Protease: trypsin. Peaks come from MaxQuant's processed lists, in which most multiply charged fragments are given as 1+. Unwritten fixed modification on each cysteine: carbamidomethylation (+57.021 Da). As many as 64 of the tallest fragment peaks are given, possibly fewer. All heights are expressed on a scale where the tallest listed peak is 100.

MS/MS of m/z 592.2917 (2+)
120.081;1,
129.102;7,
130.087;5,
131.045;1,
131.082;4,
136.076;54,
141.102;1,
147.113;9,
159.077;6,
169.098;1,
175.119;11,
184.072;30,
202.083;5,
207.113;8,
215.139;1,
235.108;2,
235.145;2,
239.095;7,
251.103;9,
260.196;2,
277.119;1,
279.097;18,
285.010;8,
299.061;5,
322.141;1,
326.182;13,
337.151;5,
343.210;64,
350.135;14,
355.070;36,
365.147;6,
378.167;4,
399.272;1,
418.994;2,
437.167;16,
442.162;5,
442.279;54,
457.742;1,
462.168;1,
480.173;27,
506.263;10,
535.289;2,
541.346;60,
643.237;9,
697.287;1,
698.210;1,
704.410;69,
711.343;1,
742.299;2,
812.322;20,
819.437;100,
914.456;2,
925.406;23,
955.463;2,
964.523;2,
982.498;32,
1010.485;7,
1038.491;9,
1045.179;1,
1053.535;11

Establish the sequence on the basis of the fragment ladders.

Converting the precursor at m/z 592.2917 (2+) to neutral mass gives 1182.569 Da.

Stepping through the y ions from the C-terminus, beginning from water plus a proton (19.018):
y1 175.119: +156.101 = R
y3 343.210: +168.091 = a gap (could be A + P, in either order)
y4 442.279: +99.069 = V
y5 541.346: +99.067 = V
y6 704.410: +163.064 = Y
y7 819.437: +115.027 = D
y8 982.498: +163.061 = Y
y9 1053.535: +71.037 = A
Spacing between the final y ion and MH+: 130.04 = S with the terminal +43.01

Take a proton (1.007) as the start and read the b series from the N-terminus:
b1 131.045: +130.038 = S with the terminal +43.01
b2 202.083: +71.038 = A
b3 365.147: +163.064 = Y
b4 480.173: +115.026 = D
b5 643.237: +163.064 = Y
b6 742.299: +99.062 = V

From these steps alone: [Carbamyl]-SAYDYVV[168.091]R.

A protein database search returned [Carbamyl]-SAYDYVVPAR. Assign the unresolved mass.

PA weighs 168.090, for the gap of 168.091.
Peptide mass: 1182.567 Da (calculated).

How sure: probable, 90%
Peak labels: 131.045 b1; 136.076 Imm-Y; 141.102 internal PA-CO; 169.098 internal PA; 175.119 y1; 184.072 b2-H2O; 202.083 b2; 207.113 internal AY-CO; 235.108 internal AY; 251.103 internal YD-CO; 279.097 internal YD; 326.182 y3-NH3; 337.151 a3; 343.210 y3; 350.135 internal AYD; 365.147 b3; 378.167 internal DYV; 442.162 internal YDY; 442.279 y4; 462.168 b4-H2O; 480.173 b4; 541.346 y5; 643.237 b5; 704.410 y6; 742.299 b6; 819.437 y7; 982.498 y8; 1053.535 y9